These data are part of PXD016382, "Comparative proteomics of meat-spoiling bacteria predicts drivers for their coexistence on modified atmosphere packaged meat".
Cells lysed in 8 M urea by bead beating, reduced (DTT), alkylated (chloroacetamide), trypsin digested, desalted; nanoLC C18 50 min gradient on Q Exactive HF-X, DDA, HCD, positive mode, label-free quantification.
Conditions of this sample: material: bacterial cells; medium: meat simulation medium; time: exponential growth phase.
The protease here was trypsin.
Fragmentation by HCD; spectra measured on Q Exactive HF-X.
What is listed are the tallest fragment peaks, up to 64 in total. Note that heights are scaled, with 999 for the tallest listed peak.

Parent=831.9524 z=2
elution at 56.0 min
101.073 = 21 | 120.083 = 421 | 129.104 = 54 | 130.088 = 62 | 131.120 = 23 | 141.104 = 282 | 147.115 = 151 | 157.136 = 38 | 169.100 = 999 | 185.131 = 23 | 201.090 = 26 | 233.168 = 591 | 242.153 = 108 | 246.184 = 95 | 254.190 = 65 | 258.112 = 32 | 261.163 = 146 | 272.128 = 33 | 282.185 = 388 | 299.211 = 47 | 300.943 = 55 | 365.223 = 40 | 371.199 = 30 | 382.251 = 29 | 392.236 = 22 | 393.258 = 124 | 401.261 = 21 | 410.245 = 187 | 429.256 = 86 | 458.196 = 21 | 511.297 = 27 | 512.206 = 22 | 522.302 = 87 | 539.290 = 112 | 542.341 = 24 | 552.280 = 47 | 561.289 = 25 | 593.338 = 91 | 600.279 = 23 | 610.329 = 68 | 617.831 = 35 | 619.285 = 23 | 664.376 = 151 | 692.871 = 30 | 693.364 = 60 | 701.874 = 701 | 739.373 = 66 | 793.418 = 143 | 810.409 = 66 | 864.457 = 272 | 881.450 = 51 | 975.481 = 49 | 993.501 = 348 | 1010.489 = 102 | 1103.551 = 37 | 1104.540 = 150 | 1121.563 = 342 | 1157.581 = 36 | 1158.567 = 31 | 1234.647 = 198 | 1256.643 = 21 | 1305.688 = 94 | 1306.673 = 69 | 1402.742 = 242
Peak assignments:
y1 +K	147.115
y2 +V	246.184
y3 +F	393.258
y4 +E	522.302
y5 +A	593.338
y6 +A	664.376
y7 +E	793.418
y8 +A	864.457
y9 +E	993.501
y10 +Q	1121.563
y10²⁺	561.289
y11 +I	1234.647
y11²⁺	617.831
y12 +A	1305.688
y13 +P	1402.742
y13²⁺	701.874
b2 +FI	261.163
b4 +PA	429.256
b5 +I	542.341
y1-H2O	129.104
y1-NH3	130.088
y10-H2O	1103.551
y10-NH3	1104.540
y10-H2O²⁺	552.280
y13-H2O²⁺	692.871
y13-NH3²⁺	693.364
a2	233.168
a4	401.261
int(PA-CO)	141.104
int(AI-CO)	157.136
int(PA)	169.100
int(AI)	185.131
int(EA)	201.090
int(IQ)	242.153
int(QE)	258.112
int(AEA)	272.128
int(IPA)	282.185
int(IQE)	371.199
int(PAIQ)	410.245
int(QEAE)	458.196
int(PAIQE)	539.290
int(PAIQEA)	610.329
imm Q	101.073
imm F	120.083
Proposed peptide: FIPAIQEAEAAEFVK (very strong)
Mods: none
Explained intensity: 89%
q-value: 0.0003
Measured neutral mass: 1661.890 Da